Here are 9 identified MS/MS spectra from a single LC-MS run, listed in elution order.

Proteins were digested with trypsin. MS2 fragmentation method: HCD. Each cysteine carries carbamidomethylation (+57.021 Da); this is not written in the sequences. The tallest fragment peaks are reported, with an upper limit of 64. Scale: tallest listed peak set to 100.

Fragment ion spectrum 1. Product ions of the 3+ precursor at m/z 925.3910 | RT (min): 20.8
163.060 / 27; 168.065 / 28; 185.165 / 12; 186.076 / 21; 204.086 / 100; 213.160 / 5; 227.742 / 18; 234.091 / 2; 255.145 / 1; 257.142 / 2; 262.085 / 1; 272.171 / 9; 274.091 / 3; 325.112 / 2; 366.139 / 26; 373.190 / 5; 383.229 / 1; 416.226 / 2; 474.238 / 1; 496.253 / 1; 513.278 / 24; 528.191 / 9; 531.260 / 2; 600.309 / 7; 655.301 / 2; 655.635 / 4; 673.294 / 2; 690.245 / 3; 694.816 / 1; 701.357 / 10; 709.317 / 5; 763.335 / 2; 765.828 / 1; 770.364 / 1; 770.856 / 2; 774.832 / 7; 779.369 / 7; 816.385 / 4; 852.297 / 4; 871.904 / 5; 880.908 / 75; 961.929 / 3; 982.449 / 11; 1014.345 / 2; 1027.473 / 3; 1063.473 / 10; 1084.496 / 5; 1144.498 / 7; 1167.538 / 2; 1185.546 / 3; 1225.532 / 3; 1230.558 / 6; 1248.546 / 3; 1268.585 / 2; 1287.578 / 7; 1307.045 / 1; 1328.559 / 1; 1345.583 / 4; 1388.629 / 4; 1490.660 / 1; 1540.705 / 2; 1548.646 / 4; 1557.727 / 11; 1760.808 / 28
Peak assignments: [(272.171, "y2 +PR"), (416.226, "y4 +GS"), (513.278, "y5 +P"), (257.142, "y5²⁺"), (600.309, "y6 +S"), (701.357, "y7 +T"), (816.385, "y8 +D"), (1027.473, "y10 +PN"), (1084.496, "y11 +G"), (1185.546, "y12 +T"), (1345.583, "y13 +C"), (673.294, "y13²⁺"), (213.160, "b2 +VI"), (373.190, "b3 +C"), (474.238, "b4 +T"), (531.260, "b5 +G"), (255.145, "y2-NH3"), (496.253, "y5-NH3"), (1167.538, "y12-H2O"), (1328.559, "y13-NH3"), (185.165, "a2"), (168.065, "oxonium HexNAc-2H2O"), (186.076, "oxonium HexNAc-H2O"), (204.086, "oxonium HexNAc"), (366.139, "oxonium HexHexNAc"), (528.191, "oxonium Hex2HexNAc"), (655.301, "Y2³⁺"), (709.317, "Y3³⁺"), (763.335, "Y4³⁺"), (779.369, "Y0²⁺"), (880.908, "Y1²⁺"), (982.449, "Y2²⁺"), (1063.473, "Y3²⁺"), (1144.498, "Y4²⁺"), (1225.532, "Y5²⁺"), (1557.727, "Y0"), (1760.808, "Y1"), (234.091, "internal-CT-CO"), (262.085, "internal-CT"), (655.635, "Y2³⁺ iso1")]
What it could be:
#1 VICTGPN[Glycan:HexNAc2Hex5]DTSPGSPR, probability 90%
Molecular formula: C109H180N22O59S; Explained intensity: 81%; Observed mass: 2773.151 Da

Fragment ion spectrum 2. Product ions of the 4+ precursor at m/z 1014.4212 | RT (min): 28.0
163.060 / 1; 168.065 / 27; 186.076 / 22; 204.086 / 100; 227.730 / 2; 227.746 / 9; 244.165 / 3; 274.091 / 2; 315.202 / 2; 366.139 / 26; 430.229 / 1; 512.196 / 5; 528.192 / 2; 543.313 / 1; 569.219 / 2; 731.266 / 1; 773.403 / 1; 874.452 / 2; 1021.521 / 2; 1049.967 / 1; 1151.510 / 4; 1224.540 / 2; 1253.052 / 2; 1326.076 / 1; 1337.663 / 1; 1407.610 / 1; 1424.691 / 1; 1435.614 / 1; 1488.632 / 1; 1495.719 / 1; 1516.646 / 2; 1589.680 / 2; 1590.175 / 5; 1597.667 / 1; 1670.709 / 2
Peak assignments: [(244.165, "y2 +PK"), (315.202, "y3 +A"), (430.229, "y4 +D"), (543.313, "y5 +I"), (773.403, "y7 +TE"), (874.452, "y8 +T"), (1021.521, "y9 +F"), (1337.663, "y12 +STQ"), (1424.691, "y13 +S"), (1495.719, "y14 +A"), (168.065, "oxonium HexNAc-2H2O"), (186.076, "oxonium HexNAc-H2O"), (204.086, "oxonium HexNAc"), (366.139, "oxonium HexHexNAc"), (512.196, "oxonium HexHexNAcFuc"), (528.192, "oxonium Hex2HexNAc"), (1049.967, "Y0²⁺"), (1151.510, "Y1²⁺"), (1224.540, "Y1+Fuc²⁺"), (1253.052, "Y2²⁺"), (1326.076, "Y2+Fuc²⁺")]
What it could be:
#1 GTNESDASSTQFTTEIDAPK plus an N-glycan near 1956 Da; its composition is open, probability 90%
Observed mass: 4053.656 Da

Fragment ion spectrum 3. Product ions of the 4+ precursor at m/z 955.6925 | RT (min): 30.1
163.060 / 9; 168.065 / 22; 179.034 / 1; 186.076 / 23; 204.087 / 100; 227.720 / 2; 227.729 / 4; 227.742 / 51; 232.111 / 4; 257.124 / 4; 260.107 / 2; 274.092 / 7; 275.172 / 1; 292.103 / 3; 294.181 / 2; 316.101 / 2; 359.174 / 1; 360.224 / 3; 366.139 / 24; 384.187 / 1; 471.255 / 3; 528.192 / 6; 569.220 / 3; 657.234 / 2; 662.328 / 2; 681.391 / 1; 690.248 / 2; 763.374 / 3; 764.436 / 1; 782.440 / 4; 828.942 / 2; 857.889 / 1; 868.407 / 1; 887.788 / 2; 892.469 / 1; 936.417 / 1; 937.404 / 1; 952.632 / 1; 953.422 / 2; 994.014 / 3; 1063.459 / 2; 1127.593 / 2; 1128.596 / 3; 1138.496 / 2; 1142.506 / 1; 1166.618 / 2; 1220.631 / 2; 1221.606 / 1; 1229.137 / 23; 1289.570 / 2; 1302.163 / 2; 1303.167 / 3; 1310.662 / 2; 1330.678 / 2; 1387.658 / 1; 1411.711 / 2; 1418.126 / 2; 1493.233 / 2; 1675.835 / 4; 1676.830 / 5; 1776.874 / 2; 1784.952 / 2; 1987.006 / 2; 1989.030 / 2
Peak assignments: [(275.172, "y2 +QK"), (662.328, "y5 +CQV"), (763.374, "y6 +T"), (892.469, "y16²⁺"), (471.255, "b4"), (681.391, "b6 +PL"), (782.440, "b7 +T"), (168.065, "oxonium HexNAc-2H2O"), (186.076, "oxonium HexNAc-H2O"), (204.087, "oxonium HexNAc"), (366.139, "oxonium HexHexNAc"), (528.192, "oxonium Hex2HexNAc"), (1127.593, "Y0²⁺"), (1229.137, "Y1²⁺"), (1302.163, "Y1+Fuc²⁺"), (1330.678, "Y2²⁺"), (1411.711, "Y3²⁺"), (257.124, "internal-QQ"), (384.187, "internal-PASQ")]
What it could be:
#1 ITQQPLTPASQVNLTCQVQK, glycosylated (about 1566 Da of glycan, composition uncertain), probability 90%
Observed mass: 3818.741 Da

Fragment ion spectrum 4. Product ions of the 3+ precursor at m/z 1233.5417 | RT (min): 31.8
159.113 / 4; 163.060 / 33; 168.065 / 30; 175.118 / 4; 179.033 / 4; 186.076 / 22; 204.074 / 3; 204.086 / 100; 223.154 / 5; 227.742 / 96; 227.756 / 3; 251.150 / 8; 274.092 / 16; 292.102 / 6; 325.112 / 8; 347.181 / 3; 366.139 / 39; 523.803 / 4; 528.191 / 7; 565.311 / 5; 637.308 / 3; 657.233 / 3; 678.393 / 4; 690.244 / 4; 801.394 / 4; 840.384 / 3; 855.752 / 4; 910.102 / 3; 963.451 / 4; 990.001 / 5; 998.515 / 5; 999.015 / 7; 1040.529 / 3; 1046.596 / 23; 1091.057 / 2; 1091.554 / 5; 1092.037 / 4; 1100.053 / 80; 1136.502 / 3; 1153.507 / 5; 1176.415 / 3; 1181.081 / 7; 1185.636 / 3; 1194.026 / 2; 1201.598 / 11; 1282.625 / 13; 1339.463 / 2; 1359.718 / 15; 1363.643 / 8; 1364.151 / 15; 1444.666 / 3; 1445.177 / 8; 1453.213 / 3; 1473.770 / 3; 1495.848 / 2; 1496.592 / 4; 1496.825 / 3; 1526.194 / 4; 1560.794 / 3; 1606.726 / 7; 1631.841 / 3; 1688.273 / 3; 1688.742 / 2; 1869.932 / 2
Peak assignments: [(175.118, "y1 +R"), (565.311, "y5"), (678.393, "y6 +I"), (1046.596, "y10"), (523.803, "y10²⁺"), (1359.718, "y13 +PSE"), (1473.770, "y14 +N"), (1560.794, "y15 +S"), (1631.841, "y16 +A"), (251.150, "b2 +HL"), (637.308, "b6"), (347.181, "b3-H2O"), (223.154, "a2"), (168.065, "oxonium HexNAc-2H2O"), (186.076, "oxonium HexNAc-H2O"), (204.086, "oxonium HexNAc"), (366.139, "oxonium HexHexNAc"), (528.191, "oxonium Hex2HexNAc"), (801.394, "Y2³⁺"), (963.451, "Y5³⁺"), (998.515, "Y0²⁺"), (1100.053, "Y1²⁺"), (1201.598, "Y2²⁺"), (1282.625, "Y3²⁺"), (1363.643, "Y4²⁺"), (1444.666, "Y5²⁺"), (999.015, "Y0²⁺ iso1"), (1364.151, "Y4²⁺ iso1"), (1445.177, "Y5²⁺ iso1")]
What it could be:
#1 HLNASNPSEPATVIFTAAR with an N-glycan of about 1703 Da, composition not settled, probability 90%
Observed mass: 3697.603 Da

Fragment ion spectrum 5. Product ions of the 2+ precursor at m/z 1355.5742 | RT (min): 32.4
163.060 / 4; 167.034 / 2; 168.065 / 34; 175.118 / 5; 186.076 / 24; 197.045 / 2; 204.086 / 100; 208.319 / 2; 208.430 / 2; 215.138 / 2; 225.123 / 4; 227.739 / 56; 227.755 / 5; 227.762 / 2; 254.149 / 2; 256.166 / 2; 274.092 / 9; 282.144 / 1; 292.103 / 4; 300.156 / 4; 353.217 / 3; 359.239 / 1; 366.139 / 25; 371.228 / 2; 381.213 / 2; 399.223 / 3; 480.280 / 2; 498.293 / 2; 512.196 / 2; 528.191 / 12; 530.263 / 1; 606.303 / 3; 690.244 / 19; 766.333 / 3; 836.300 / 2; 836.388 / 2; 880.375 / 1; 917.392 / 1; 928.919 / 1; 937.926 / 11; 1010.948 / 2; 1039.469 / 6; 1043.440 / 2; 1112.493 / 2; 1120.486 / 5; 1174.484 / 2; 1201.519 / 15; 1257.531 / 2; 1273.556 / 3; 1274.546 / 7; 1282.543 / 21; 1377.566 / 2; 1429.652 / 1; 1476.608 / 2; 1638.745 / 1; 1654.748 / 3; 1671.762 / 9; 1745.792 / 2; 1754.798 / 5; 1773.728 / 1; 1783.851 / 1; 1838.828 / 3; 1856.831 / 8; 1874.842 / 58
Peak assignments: [(175.118, "y1 +R"), (359.239, "y3 +LA"), (606.303, "y5 +SC"), (766.333, "y6 +C"), (880.375, "y7 +N"), (1043.440, "y8 +Y"), (1174.484, "y9 +M"), (1273.556, "y10 +V"), (1429.652, "y12 +GV"), (300.156, "b3 +ELG"), (399.223, "b4 +V"), (498.293, "b5 +V"), (225.123, "b2-H2O"), (282.144, "b3-H2O"), (381.213, "b4-H2O"), (480.280, "b5-H2O"), (215.138, "a2"), (371.228, "a4"), (168.065, "oxonium HexNAc-2H2O"), (186.076, "oxonium HexNAc-H2O"), (204.086, "oxonium HexNAc"), (366.139, "oxonium HexHexNAc"), (512.196, "oxonium HexHexNAcFuc"), (528.191, "oxonium Hex2HexNAc"), (836.388, "Y0²⁺"), (937.926, "Y1²⁺"), (1010.948, "Y1+Fuc²⁺"), (1039.469, "Y2²⁺"), (1112.493, "Y2+Fuc²⁺"), (1120.486, "Y3²⁺"), (1201.519, "Y4²⁺"), (1282.543, "Y5²⁺"), (1671.762, "Y0"), (1874.842, "Y1"), (256.166, "internal-GVV")]
What it could be:
#1 ELGVVMYNCSCLAR carrying about 1038 Da of N-glycan of unsettled composition, probability 90%
Observed mass: 2709.134 Da

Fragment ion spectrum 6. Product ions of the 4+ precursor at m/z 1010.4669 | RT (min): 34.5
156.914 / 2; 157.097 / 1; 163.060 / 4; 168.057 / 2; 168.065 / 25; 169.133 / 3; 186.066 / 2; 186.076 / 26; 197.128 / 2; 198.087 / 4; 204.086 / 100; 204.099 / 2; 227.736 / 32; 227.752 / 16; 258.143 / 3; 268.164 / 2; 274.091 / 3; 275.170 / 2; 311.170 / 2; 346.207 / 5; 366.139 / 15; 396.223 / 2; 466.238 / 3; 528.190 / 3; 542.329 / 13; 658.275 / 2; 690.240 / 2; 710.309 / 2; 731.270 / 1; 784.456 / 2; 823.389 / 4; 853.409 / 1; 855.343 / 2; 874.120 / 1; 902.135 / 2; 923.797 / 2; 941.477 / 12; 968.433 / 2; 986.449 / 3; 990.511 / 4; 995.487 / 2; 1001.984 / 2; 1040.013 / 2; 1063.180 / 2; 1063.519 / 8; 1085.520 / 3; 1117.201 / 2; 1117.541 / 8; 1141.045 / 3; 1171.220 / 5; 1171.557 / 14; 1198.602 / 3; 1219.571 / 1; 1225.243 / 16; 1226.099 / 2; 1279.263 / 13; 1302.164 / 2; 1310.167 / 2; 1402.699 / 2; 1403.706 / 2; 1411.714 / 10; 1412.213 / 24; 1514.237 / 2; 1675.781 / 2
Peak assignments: [(275.170, "y2 +QK"), (346.207, "y3 +A"), (542.329, "y5 +PV"), (784.456, "y7 +EI"), (466.238, "b5"), (710.309, "b7 +ED"), (823.389, "b8 +I"), (986.449, "b9 +Y"), (1085.520, "b10 +V"), (1198.602, "b11 +L"), (258.143, "y2-NH3"), (1403.706, "y13-H2O"), (198.087, "b3-H2O"), (311.170, "b4-H2O"), (968.433, "b9-H2O"), (168.065, "oxonium HexNAc-2H2O"), (186.076, "oxonium HexNAc-H2O"), (204.086, "oxonium HexNAc"), (366.139, "oxonium HexHexNAc"), (528.190, "oxonium Hex2HexNAc"), (941.477, "Y1³⁺"), (1063.180, "Y3³⁺"), (1117.201, "Y4³⁺"), (1171.220, "Y5³⁺"), (1310.167, "Y0²⁺"), (1411.714, "Y1²⁺"), (169.133, "internal-PV-CO"), (197.128, "internal-PV"), (268.164, "internal-PVA"), (396.223, "internal-PVAQ"), (1171.557, "Y5³⁺ iso1"), (1412.213, "Y1²⁺ iso1")]
What it could be:
#1 GSALHEDIYVLHDNGTLEIPVAQK plus an N-glycan near 1420 Da; its composition is open, probability 90%
Observed mass: 4037.838 Da

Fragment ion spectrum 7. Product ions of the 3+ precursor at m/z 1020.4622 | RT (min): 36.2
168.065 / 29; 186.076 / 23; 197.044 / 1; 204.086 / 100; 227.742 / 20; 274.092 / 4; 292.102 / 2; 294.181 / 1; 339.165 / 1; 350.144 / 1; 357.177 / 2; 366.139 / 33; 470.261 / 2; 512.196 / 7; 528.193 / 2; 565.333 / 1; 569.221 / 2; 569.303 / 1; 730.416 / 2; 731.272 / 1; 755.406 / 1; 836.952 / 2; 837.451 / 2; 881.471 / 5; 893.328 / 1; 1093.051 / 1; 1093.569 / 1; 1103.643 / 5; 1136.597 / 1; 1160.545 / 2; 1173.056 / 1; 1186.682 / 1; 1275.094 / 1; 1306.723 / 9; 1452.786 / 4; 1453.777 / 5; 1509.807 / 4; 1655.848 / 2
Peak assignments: [(357.177, "b3 +ELN"), (470.261, "b4 +I"), (730.416, "b6 +LF"), (339.165, "b3-H2O"), (565.333, "b5-H2O"), (168.065, "oxonium HexNAc-2H2O"), (186.076, "oxonium HexNAc-H2O"), (204.086, "oxonium HexNAc"), (366.139, "oxonium HexHexNAc"), (512.196, "oxonium HexHexNAcFuc"), (528.193, "oxonium Hex2HexNAc"), (755.406, "Y2²⁺"), (1103.643, "Y0"), (1306.723, "Y1"), (1452.786, "Y1+Fuc"), (1509.807, "Y2"), (1655.848, "Y2+Fuc"), (1453.777, "Y1+Fuc iso1")]
What it could be:
#1 ELNILFLNK carrying about 1956 Da of N-glycan of unsettled composition, probability 90%
Observed mass: 3058.365 Da

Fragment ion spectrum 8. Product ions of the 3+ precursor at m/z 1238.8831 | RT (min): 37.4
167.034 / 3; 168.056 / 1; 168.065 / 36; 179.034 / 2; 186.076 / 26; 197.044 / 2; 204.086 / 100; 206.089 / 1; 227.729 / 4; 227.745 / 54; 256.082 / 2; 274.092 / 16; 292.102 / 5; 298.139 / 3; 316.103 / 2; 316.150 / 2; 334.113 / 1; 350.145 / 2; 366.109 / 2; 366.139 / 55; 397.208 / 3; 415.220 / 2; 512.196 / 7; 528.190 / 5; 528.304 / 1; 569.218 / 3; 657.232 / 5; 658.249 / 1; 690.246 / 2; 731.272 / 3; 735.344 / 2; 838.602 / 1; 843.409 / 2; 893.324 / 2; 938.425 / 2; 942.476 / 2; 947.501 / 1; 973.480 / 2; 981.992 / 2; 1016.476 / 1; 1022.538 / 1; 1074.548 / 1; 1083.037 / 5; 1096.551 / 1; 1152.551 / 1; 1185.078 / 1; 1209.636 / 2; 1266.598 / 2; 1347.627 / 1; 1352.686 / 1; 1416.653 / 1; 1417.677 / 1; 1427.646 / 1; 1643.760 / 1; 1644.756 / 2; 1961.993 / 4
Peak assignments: [(735.344, "y6"), (316.150, "b3 +DVT"), (415.220, "b4 +V"), (528.304, "b5 +I"), (843.409, "b8 +EGE"), (942.476, "b9 +V"), (298.139, "b3-H2O"), (397.208, "b4-H2O"), (1096.551, "b11-H2O"), (1209.636, "b12-H2O"), (168.065, "oxonium HexNAc-2H2O"), (186.076, "oxonium HexNAc-H2O"), (204.086, "oxonium HexNAc"), (366.139, "oxonium HexHexNAc"), (512.196, "oxonium HexHexNAcFuc"), (528.190, "oxonium Hex2HexNAc"), (1083.037, "Y1²⁺"), (1427.646, "Y5²⁺"), (1961.993, "Y0")]
What it could be:
#1 DVTVIEGEVATISCQVNK carrying about 1753 Da of N-glycan of unsettled composition, probability 90%
Observed mass: 3713.627 Da

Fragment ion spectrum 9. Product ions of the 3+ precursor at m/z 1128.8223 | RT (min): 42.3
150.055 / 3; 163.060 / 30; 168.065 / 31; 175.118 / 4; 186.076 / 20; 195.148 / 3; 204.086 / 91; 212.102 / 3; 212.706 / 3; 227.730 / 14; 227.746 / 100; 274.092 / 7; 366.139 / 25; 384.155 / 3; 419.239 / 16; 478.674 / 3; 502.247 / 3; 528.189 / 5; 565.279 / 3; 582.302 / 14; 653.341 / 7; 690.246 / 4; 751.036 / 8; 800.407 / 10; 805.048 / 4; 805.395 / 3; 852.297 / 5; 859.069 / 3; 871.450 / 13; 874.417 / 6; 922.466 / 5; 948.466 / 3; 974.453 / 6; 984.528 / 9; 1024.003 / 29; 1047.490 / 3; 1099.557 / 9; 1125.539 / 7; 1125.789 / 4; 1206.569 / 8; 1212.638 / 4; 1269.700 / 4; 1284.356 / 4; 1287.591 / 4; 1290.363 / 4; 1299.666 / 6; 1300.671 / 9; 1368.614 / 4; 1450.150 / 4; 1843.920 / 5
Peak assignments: [(175.118, "y1 +R"), (419.239, "y3 +PF"), (582.302, "y4 +Y"), (653.341, "y5 +A"), (800.407, "y6 +F"), (871.450, "y7 +A"), (984.528, "y8 +I"), (1099.557, "y9 +D"), (1212.638, "y10 +I"), (1299.666, "y11 +S"), (565.279, "y4-NH3"), (168.065, "oxonium HexNAc-2H2O"), (186.076, "oxonium HexNAc-H2O"), (204.086, "oxonium HexNAc"), (366.139, "oxonium HexHexNAc"), (528.189, "oxonium Hex2HexNAc"), (922.466, "Y0²⁺"), (1024.003, "Y1²⁺"), (1125.539, "Y2²⁺"), (1206.569, "Y3²⁺"), (1287.591, "Y4²⁺"), (1368.614, "Y5²⁺"), (1843.920, "Y0"), (1300.671, "y11 iso1")]
What it could be:
#1 TESN[Glycan:HexNAc2Hex7]LSIDIAFAYPFR, probability 90%
Molecular formula: C143H222N22O71; Explained intensity: 59%; Observed mass: 3383.445 Da